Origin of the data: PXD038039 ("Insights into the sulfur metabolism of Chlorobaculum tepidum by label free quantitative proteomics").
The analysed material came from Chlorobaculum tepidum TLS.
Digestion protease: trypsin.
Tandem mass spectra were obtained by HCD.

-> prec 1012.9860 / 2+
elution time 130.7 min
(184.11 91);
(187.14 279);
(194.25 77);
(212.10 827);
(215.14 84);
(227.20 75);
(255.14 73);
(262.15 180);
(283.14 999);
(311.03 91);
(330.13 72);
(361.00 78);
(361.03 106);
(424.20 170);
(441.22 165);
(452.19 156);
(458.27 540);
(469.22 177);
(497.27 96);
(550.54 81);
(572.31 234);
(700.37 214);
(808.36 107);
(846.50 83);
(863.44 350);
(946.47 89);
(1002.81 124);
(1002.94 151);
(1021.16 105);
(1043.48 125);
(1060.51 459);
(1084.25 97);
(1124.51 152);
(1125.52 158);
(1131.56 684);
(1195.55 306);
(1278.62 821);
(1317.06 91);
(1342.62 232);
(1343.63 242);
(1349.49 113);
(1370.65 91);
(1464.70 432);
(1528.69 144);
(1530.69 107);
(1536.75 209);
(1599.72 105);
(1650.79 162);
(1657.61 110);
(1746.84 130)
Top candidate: TLPNAWFANM(+15.99)YQNPVSR, probability 99%
Modifications: oxidation on M10
Monoisotopic mass: 2023.9574 Da
Precursor mass error: +0.0 ppm
Bond coverage: 11 of 16
Protein match: Cysteine synthase/cystathionine beta-synthase family protein (CT1921, Q8KB68)
Stretches of unproven order: T1-L2, P3-N4, N9-M10, P14-V15, S16-R17
Fragment assignments: y2 = 262.15; y4 = 458.27; y5 = 572.31; y6 = 700.37; y7 = 863.44; y9 = 1124.51; y10 = 1195.55; y11 = 1342.62; y12 = 1528.69; y13 = 1599.72; b2 = 215.14; b5 = 497.27; y8-CH4SO = 946.47; y9-CH4SO = 1060.51; y10-CH4SO = 1131.56; y11-CH4SO = 1278.62; y12-CH4SO = 1464.70; y15-CH4SO = 1746.84; a2 = 187.14; PNA internal = 283.14; PNAW internal = 469.22; y9 iso1 = 1125.52; y11 iso1 = 1343.63